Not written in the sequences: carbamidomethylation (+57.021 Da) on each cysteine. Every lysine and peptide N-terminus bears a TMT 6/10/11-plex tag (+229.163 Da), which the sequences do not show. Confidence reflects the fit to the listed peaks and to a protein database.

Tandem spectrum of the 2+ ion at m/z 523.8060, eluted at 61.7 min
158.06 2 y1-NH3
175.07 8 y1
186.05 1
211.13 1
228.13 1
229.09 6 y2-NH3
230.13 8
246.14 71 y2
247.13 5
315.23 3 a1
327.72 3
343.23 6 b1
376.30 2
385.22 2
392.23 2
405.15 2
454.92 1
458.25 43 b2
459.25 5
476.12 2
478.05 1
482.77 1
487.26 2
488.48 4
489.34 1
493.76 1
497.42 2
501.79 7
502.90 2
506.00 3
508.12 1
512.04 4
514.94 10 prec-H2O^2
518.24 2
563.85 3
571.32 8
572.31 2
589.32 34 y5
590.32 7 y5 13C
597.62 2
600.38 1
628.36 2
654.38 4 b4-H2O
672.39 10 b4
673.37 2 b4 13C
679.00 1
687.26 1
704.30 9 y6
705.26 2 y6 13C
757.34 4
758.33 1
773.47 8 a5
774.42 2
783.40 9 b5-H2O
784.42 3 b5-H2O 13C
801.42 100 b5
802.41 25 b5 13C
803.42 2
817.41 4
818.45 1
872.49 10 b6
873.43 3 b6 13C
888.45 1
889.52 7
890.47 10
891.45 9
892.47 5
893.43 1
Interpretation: IDLTEAR
Chance of being right: 95%
Other candidates: LDLTEAR, probability 5%
These differ only by I and L, which have the same mass.
Modified residues: only the fixed ones
Calculated monoisotopic mass: 1045.5971 Da
Precursor mass error: +0.4 ppm
Intensity explained: 73%
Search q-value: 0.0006
Order not fixed by the main ion series: L3-T4

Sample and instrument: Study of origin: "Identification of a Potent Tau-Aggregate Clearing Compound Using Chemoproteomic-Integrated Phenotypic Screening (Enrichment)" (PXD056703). The sample was prepared from Homo sapiens. Sample conditions: strain: SH-SY5Y; material: cell lysate; extract: streptavidin enrichment of probe-labelled proteins. Cleaved with trypsin. Recorded with CID fragmentation (instrument: Orbitrap Fusion Lumos). MS2 resolution: low (0.5 m/z tolerance).